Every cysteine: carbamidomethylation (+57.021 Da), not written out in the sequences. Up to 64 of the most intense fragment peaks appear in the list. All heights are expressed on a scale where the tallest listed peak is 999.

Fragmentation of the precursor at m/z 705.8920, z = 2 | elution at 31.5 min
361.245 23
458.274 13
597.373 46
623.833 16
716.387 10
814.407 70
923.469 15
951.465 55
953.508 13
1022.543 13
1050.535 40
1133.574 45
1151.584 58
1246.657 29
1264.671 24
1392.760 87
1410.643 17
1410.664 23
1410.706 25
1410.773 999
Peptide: SITRPGSDHVTLK, 0.99
Modifications: none | Chemical formula: C60H103N19O20 | Error: +4.8 ppm | Intensity explained: 90% | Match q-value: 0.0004 | Stretches of unproven order: S1-R4, P5-D8
Annotation: [(361.245, "y3"), (458.274, "b4"), (597.373, "y5"), (623.833, "b12-H2O(2+)"), (814.407, "b8"), (923.469, "a9"), (951.465, "b9"), (953.508, "y9"), (1022.543, "a10"), (1050.535, "b10"), (1133.574, "b11-H2O"), (1151.584, "b11"), (1246.657, "b12-H2O"), (1264.671, "b12"), (1410.773, "parent")]

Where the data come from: Origin (species): Chryseobacterium nematophagum. Enzyme: trypsin. Note that the instrument was timsTOF HT.